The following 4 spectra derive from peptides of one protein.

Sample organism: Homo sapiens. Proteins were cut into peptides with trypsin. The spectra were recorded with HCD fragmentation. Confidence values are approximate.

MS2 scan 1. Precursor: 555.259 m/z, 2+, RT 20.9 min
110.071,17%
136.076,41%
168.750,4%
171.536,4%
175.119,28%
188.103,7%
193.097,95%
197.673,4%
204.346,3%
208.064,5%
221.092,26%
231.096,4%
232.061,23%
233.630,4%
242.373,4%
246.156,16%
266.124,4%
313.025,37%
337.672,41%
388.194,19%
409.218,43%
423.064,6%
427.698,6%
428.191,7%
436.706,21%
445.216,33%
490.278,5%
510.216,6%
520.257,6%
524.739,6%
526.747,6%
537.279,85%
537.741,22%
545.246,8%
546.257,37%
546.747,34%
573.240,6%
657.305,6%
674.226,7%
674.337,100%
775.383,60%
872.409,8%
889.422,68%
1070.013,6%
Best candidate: GYNTHQYAR
Certainty: 0.99
Peak identities: y1+ = 175.119; y2+ = 246.156; y3+ = 409.218; y4+ = 537.279; y5+ = 674.337; y5++ = 337.672; y6+ = 775.383; y6++ = 388.194; y7+ = 889.422; y7++ = 445.216; y8++ = 526.747; b2+ = 221.092; b5+ = 573.240; y4-NH3+ = 520.257; y5-NH3+ = 657.305; y7-NH3+ = 872.409; y7-NH3++ = 436.706; a2+ = 193.097; a5+ = 545.246; p-H2O++ = 546.257; p-NH3++ = 546.747; HQ internal = 266.124; H immonium = 110.071; Y immonium = 136.076

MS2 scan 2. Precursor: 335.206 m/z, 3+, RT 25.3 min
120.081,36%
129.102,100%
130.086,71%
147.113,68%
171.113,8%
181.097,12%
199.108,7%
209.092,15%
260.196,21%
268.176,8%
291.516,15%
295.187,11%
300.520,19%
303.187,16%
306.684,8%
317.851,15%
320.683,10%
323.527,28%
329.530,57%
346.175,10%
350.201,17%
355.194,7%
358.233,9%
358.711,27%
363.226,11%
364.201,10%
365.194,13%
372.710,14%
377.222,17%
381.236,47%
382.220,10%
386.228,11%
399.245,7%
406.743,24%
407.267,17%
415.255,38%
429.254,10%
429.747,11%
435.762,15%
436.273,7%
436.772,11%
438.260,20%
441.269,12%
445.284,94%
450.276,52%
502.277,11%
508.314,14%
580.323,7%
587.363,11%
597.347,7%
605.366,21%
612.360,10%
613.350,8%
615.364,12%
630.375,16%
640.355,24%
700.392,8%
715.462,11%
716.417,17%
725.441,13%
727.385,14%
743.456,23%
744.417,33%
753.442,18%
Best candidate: NKRPTFLK
Certainty: 0.99
Peak identities: y1+ = 147.113; y2+ = 260.196; y3+ = 407.267; y4+ = 508.314; y5+ = 605.366; y5++ = 303.187; y6++ = 381.236; y7++ = 445.284; b3+ = 399.245; b5+ = 597.347; b6+ = 744.417; b6++ = 372.710; b7++ = 429.254; y1-H2O+ = 129.102; y1-NH3+ = 130.086; y5-H2O+ = 587.363; y6-H2O+ = 743.456; y7-H2O++ = 436.273; y7-NH3++ = 436.772; b3-NH3+ = 382.220; b5-NH3+ = 580.323; b6-NH3+ = 727.385; b6-NH3++ = 364.201; a6+ = 716.417; p-NH3+++ = 329.530; PT-CO internal = 171.113; PT-H2O internal = 181.097; PT internal = 199.108; PTF internal = 346.175; RPTF internal = 502.277; F immonium = 120.081

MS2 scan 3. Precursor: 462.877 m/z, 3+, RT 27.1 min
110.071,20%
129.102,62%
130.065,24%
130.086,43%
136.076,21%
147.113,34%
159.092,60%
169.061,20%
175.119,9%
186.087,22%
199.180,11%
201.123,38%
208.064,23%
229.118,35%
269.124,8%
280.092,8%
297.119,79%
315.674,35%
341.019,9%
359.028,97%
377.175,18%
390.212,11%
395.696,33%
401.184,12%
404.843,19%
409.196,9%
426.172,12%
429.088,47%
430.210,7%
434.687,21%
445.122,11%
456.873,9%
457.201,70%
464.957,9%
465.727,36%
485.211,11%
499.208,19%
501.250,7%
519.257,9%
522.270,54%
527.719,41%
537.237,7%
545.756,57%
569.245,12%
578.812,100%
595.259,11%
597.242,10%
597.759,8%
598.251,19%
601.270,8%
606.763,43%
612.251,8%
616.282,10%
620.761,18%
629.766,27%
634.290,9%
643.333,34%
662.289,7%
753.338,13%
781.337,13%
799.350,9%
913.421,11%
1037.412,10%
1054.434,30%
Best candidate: (pyro)-QGQYHRDEGWK
Certainty: 0.99
Peak identities: y1+ = 147.113; y3+ = 390.212; y4+ = 519.257; y5+ = 634.290; y6++ = 395.696; y8++ = 545.756; b2+ = 169.061; b3+ = 297.119; b5+ = 597.242; b6+ = 753.338; b6++ = 377.175; b7++ = 434.687; b8++ = 499.208; b9+ = 1054.434; b9++ = 527.719; b10++ = 620.761; y1-H2O+ = 129.102; y1-NH3+ = 130.086; y4-H2O+ = 501.250; y8-NH3++ = 537.237; y9-NH3++ = 601.270; b3-NH3+ = 280.092; b7-NH3++ = 426.172; b9-NH3+ = 1037.412; b10-NH3++ = 612.251; a3+ = 269.124; a5+ = 569.245; p-H2O+++ = 456.873; p-NH3+++ = 457.201; GQ internal = 186.087; HRD internal = 409.196; H immonium = 110.071; Y immonium = 136.076; W immonium = 159.092

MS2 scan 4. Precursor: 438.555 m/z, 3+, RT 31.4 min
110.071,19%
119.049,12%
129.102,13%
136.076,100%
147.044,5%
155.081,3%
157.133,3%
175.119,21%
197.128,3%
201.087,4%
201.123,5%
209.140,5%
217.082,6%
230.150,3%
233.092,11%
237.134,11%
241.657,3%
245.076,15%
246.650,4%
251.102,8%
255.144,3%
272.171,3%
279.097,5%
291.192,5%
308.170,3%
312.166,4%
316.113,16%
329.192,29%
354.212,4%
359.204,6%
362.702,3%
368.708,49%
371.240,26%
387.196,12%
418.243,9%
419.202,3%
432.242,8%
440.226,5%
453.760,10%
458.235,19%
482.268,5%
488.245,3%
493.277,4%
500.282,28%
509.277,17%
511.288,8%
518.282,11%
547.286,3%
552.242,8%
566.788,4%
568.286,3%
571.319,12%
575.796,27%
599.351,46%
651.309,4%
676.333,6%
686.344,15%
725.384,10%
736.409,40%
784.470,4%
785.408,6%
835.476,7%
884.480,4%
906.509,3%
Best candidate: YN(deam)EAVHVEPVR
Certainty: 0.99
Peak identities: y1+ = 175.119; y3+ = 371.240; y4+ = 500.282; y5+ = 599.351; y6+ = 736.409; y6++ = 368.708; y7+ = 835.476; y7++ = 418.243; y8+ = 906.509; y8++ = 453.760; y9++ = 518.282; y10++ = 575.796; b2+ = 279.097; y3-NH3+ = 354.212; y4-H2O+ = 482.268; y9-H2O++ = 509.277; y10-H2O++ = 566.788; a2+ = 251.102; PV internal = 197.128; EA internal = 201.087; VH-CO internal = 209.140; N(deam)E-CO internal = 217.082; VH internal = 237.134; N(deam)E internal = 245.076; AVH internal = 308.170; N(deam)EA internal = 316.113; H immonium = 110.071; Y immonium = 136.076

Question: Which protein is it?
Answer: Protein Wnt-7a (WNT7A, O00755).

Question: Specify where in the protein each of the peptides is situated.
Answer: QGQYHRDEGWK (138-148), YNEAVHVEPVR (232-242), NKRPTFLK (246-253), GYNTHQYAR (312-320).

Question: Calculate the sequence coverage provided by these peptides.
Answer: Together they cover 39 out of 349 residues (11%).